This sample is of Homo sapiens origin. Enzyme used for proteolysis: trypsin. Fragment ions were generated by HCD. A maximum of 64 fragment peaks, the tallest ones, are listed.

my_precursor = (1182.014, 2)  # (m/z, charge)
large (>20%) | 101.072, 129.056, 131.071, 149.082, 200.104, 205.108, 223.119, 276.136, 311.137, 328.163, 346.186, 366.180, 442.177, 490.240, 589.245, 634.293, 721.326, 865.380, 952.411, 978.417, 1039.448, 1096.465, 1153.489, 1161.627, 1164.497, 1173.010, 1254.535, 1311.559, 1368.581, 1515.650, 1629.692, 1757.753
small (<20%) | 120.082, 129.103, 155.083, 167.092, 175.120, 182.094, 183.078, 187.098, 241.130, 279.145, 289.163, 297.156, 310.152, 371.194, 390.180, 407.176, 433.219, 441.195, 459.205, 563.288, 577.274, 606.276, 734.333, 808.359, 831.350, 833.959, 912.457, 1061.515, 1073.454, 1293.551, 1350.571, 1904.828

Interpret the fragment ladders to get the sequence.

Precursor m/z 1182.014, charge 2+, neutral mass 2362.013 Da.

Start at 19.018 (water plus a proton) and follow the y series from the C-terminus:
y1 175.120: +156.102 = R
y 289.163: +114.043 = a gap consistent with N, or G + G
y 346.186: +57.023 = G
y 433.219: +87.033 = S
y 490.240: +57.021 = G
y 577.274: +87.034 = S
y 634.293: +57.019 = G
y 721.326: +87.033 = S
y 808.359: +87.033 = S
y 865.380: +57.021 = G
y 952.411: +87.031 = S
y 1039.448: +87.037 = S
y 1096.465: +57.017 = G
y 1153.489: +57.024 = G
y 1254.535: +101.046 = T
y 1311.559: +57.024 = G
y 1368.581: +57.022 = G
y 1515.650: +147.069 = F
y 1629.692: +114.042 = N
y 1757.753: +128.061 = Q
y 1904.828: +147.075 = F
Taking the last y ion from MH+ leaves 458.19 = an unassigned stretch

Reading from the N-terminal end, the b series starts at a proton (1.007):
b2 200.104: +199.097 = a mass that would fit A + Q
b3 328.163: +128.059 = Q
b4 459.205: +131.042 = M
b5 606.276: +147.071 = F
b6 734.333: +128.057 = Q

So far the sequence reads [gap 199.097]QMFQNFGGTGGSSGSSGSGSG[gap 114.043]R, with masses in place of the unread parts.

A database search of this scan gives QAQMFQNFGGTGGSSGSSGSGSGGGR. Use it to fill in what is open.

- QA: calculated 199.096, observed 199.097
- GG: calculated 114.043, observed 114.043
Whole peptide: calculated 2361.999 Da, measured 2362.013.

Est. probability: 99%
Ions assigned:
- a1, 101.072
- imm. F, 120.082
- y1, 175.120
- b2-H2O, 182.094
- b2-NH3, 183.078
- b2, 200.104
- internal FQ, 276.136
- y3, 289.163
- b3-H2O, 310.152
- b3-NH3, 311.137
- b3, 328.163
- y4, 346.186
- internal FQN, 390.180
- internal QMF, 407.176
- y5, 433.219
- b4-H2O, 441.195
- b4-NH3, 442.177
- b4, 459.205
- y6, 490.240
- y7, 577.274
- b5-NH3, 589.245
- b5, 606.276
- y8, 634.293
- y9, 721.326
- b6, 734.333
- y10, 808.359
- b7-NH3, 831.350
- y11, 865.380
- y12, 952.411
- b8-NH3, 978.417
- y13, 1039.448
- y24-H2O(2+), 1073.454
- y14, 1096.465
- y15, 1153.489
- precursor-H2O(2+), 1173.010
- y16, 1254.535
- y17-H2O, 1293.551
- y17, 1311.559
- y18-H2O, 1350.571
- y18, 1368.581
- y19, 1515.650
- y20, 1629.692
- y21, 1757.753
- y22, 1904.828